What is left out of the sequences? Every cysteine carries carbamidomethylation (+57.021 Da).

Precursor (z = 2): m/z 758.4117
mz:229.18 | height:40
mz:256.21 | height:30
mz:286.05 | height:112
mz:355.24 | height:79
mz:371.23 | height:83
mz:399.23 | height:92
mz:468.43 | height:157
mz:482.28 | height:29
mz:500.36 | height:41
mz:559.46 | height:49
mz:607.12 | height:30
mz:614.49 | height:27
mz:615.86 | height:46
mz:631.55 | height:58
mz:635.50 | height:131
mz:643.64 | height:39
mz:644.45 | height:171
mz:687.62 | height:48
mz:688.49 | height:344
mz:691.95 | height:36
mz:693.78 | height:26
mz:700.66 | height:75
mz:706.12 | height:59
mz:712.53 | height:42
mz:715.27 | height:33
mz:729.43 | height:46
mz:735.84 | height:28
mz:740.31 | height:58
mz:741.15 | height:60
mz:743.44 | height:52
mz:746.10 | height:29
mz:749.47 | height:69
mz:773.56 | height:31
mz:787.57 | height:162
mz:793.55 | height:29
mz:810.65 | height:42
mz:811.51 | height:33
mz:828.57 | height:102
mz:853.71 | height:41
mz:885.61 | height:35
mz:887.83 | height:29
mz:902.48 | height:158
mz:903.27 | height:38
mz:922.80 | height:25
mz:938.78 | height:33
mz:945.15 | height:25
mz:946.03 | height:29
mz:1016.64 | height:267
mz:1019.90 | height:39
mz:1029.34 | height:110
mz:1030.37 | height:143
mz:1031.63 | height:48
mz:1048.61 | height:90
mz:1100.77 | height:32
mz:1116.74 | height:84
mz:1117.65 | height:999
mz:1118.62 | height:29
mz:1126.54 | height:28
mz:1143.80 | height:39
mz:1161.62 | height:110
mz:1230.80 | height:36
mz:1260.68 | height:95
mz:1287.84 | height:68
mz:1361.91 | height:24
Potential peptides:
- DLGITNDVGYIVTK[+8.0142] (99%)
PTMs: a heavy SILAC label on K14; Error: +1.1 ppm; Bond coverage: 11 of 13; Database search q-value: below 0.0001; Protein: Thioredoxin reductase (trxB, P66010); Location: 249-262; Measured neutral mass: 1514.809 Da; Stretches of unproven order: D1-L2, T13-K14
Matched peaks:
256.21: y2 +TK[+8.0142]
355.24: y3 +V
468.43: y4 +I
631.55: y5 +Y
688.49: y6 +G
787.57: y7 +V
902.48: y8 +D
1016.64: y9 +N
1117.65: y10 +T
559.46: y10++
1230.80: y11 +I
615.86: y11++
1287.84: y12 +G
644.45: y12++
229.18: b2 +DL
286.05: b3 +G
399.23: b4 +I
500.36: b5 +T
729.43: b7 +ND
828.57: b8 +V
1048.61: b10 +GY
1161.62: b11 +I
1260.68: b12 +V
635.50: y12-H2O++
482.28: b5-H2O
1031.63: b10-NH3
371.23: a4
749.47: prec-H2O++
1118.62: y10 iso1

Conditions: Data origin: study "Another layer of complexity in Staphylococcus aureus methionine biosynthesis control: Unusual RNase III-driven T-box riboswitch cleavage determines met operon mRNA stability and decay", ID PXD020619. Taxonomy: Staphylococcus aureus subsp. aureus str. Newman. Digestion: trypsin. MS/MS fragmentation: CID. Fragment m/z values are accurate only to about 0.5.